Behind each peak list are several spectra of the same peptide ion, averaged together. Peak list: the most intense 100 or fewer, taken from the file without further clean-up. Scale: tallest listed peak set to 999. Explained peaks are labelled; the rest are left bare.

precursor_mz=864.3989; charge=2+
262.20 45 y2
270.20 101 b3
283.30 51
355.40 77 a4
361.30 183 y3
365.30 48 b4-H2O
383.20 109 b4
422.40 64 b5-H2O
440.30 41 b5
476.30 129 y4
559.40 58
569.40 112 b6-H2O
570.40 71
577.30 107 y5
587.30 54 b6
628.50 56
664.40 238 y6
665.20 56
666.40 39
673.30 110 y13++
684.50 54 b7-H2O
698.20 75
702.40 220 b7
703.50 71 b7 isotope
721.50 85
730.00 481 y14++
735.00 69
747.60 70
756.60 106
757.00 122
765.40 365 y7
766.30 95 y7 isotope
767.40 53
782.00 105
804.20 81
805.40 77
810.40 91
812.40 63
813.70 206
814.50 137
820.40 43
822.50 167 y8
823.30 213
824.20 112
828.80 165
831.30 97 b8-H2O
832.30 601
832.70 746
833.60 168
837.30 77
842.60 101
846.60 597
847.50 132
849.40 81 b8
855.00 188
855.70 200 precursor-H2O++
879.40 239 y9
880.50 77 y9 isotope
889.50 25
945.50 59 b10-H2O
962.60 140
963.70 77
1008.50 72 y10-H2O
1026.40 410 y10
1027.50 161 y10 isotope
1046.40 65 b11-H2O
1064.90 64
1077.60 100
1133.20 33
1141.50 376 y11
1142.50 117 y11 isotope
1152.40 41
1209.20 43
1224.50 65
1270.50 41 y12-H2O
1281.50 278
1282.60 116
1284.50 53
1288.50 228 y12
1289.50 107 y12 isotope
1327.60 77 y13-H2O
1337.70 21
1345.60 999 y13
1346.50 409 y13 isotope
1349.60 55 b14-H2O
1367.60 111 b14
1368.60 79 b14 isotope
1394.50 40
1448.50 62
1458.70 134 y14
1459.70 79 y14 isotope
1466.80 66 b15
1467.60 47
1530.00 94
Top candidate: TPAIGFDM[Oxidation]GGTSTDVSR
Confidence in the match: 99%
PTMs: oxidation on M8
Formula: C71H114N20O28S
From protein: Uncharacterized protein C11D3.14c (SPAC11D3.14c, Q10093)
Protein positions: 307-323

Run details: Sample: Schizosaccharomyces pombe. The experiment used CID for fragmentation. Fragment m/z values are accurate only to about 0.5.